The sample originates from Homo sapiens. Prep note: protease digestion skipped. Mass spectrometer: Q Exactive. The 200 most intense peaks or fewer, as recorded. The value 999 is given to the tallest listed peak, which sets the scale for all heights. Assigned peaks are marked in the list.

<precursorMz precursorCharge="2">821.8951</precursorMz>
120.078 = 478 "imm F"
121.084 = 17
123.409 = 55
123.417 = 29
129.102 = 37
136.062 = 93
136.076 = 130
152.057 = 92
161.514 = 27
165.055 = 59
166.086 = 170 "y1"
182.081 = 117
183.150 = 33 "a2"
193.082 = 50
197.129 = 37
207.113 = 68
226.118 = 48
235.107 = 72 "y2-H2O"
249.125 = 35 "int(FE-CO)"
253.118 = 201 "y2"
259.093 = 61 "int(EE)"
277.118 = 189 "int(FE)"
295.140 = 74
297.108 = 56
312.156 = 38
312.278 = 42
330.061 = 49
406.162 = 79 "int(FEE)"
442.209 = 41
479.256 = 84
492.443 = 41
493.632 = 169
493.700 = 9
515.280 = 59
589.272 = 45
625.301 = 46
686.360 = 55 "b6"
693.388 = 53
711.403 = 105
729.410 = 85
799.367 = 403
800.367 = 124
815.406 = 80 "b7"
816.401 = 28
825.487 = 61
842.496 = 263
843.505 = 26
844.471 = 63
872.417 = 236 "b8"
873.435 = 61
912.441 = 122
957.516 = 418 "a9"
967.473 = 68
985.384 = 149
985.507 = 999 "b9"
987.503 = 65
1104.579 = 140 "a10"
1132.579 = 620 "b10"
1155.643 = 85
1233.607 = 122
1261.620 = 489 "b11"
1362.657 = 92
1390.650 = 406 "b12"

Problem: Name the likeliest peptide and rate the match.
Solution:
1. LPFRGDEGIFEESF (confidence 99%)

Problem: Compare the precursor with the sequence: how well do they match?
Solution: Theoretical m/z 821.8910; mass error +5.0 ppm.